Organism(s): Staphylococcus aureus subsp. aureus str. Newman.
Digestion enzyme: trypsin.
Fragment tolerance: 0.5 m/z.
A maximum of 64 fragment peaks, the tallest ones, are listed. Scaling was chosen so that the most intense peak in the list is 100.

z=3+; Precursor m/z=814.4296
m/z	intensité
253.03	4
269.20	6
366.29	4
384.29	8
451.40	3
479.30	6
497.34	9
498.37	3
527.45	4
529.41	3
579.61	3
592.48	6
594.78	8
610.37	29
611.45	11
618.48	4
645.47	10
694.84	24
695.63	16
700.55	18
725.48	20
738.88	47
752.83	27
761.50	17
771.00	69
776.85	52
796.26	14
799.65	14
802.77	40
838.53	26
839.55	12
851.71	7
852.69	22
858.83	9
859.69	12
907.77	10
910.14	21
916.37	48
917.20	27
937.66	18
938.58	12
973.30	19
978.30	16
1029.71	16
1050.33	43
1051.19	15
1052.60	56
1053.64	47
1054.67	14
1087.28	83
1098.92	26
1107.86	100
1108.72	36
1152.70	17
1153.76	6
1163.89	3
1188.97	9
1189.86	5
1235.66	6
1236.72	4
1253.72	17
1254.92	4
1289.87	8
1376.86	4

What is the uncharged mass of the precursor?
2440.267 Da, the result of (m/z minus 1.00728) times 3.

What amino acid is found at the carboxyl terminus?
The residue is leucine or isoleucine (L/I).

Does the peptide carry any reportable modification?
Yes, specifically a heavy SILAC label on K6 and a heavy SILAC label on K13.

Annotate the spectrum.
269.20 [y2 +HL]; 384.29 [y3 +D]; 497.34 [y4 +L]; 610.37 [y5 +I]; 725.48 [y6 +D]; 838.53 [y7 +I]; 937.66 [y8 +V]; 1052.60 [y9 +D]; 1289.87 [y11 +TK[Label:13C(6)15N(2)]]; 645.47 [y11++]; 796.26 [y14++ +SDV]; 852.69 [y15++ +I]; 910.14 [y16++ +D]; 978.30 [y17++ +K[Label:13C(6)15N(2)]]; 1050.33 [y19++ +GS]; 700.55 [y19+++]; 1107.86 [y20++ +D]; 738.88 [y20+++]; 776.85 [y21+++ +I]; 851.71 [b8]; 1152.70 [b11 +SDV]; 1253.72 [b12 +T]; 802.77 [b15++ +K[Label:13C(6)15N(2)]DV]; 916.37 [b17++ +ID]; 973.30 [b18++ +I]; 1029.71 [b19++ +L]; 1087.28 [b20++ +D]; 771.00 [b21+++ +H]; 366.29 [y3-H2O]; 479.30 [y4-H2O]; 592.48 [y5-H2O]; 1235.66 [b12-H2O]; 618.48 [b12-H2O++]; 907.77 [b17-H2O++]; 752.83 [y13++ or b14++]; 498.37 [y4 iso1]; 611.45 [y5 iso1]; 839.55 [y7 iso1]; 1153.76 [b11 iso1]

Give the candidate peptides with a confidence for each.
NIDGSK[Label:13C(6)15N(2)]DISDVTK[Label:13C(6)15N(2)]DVIDILDHL (0.99)

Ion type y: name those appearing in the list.
y2, y3, y4, y5, y6, y7, y8, y9, y11, y14, y15, y16, y17, y19, y20 and y21.

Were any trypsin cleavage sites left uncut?
None were missed.